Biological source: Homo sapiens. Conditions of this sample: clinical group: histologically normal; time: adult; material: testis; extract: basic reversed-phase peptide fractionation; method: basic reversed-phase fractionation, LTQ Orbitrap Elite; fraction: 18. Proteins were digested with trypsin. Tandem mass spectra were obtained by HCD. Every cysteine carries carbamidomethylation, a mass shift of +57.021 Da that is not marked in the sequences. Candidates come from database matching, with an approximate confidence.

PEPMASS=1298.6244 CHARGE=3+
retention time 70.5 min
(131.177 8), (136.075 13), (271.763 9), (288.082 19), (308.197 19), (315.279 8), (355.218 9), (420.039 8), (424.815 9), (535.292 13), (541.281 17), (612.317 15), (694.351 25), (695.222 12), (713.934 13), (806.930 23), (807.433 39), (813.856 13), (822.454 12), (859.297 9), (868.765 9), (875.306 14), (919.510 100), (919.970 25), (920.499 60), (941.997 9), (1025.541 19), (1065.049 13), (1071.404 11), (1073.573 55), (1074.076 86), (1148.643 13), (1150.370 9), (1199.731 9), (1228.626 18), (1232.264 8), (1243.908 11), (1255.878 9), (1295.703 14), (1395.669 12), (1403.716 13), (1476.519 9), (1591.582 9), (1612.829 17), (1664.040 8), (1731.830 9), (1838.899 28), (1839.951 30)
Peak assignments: 541.281 y5, 612.317 y6 +A, 822.454 y8 +PI, 919.510 y9 +P, 1148.643 y11 +TK, 1295.703 y12 +F, 1612.829 y15 +PGY, 806.930 y15^2, 919.970 y17^2 +PE, 1073.573 y20^2 +PPL, 288.082 b3 +GDD, 875.306 b7, 1065.049 y20-NH3^2, 695.222 b6-NH3, 1071.404 b9-NH3, 308.197 int(PPL), 694.351 int(PGYFTK), 136.075 imm. Y, 807.433 y15^2+i, 1074.076 y20^2+i
Top candidate: GDDYFNYNVQQTSTNPPLPEPGYFTKPPIAAHASR via the M+1 peak, probability 0.80